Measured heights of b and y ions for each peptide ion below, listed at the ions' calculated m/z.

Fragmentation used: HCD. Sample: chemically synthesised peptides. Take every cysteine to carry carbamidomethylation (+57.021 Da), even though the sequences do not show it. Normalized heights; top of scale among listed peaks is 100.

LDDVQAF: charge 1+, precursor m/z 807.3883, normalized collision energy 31
166.086 23 y(1)
229.118 13 b(2)
344.145 100 b(3)
365.182 8 y(3)
443.214 16 b(4)
571.272 5 b(5)
579.277 2 y(5)
642.309 7 b(6)

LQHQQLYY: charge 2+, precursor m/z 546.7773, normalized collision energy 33
182.081 67 y(1)
242.150 5 b(2)
254.137 2 b(4)(2+)
318.167 21 b(5)(2+)
345.145 51 y(2)
374.709 6 b(6)(2+)
379.209 26 b(3)
490.235 6 y(7)(2+)
507.267 47 b(4)
635.326 100 b(5)
714.346 3 y(5)
748.410 79 b(6)
911.473 14 b(7)

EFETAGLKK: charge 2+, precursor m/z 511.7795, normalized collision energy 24
147.113 27 y(1)
275.208 20 y(2)
277.118 33 b(2)
373.724 13 y(7)(2+)
406.161 7 b(3)
445.313 40 y(4)
447.258 33 y(8)(2+)
516.350 47 y(5)
617.398 87 y(6)
746.441 100 y(7)
876.446 7 b(8)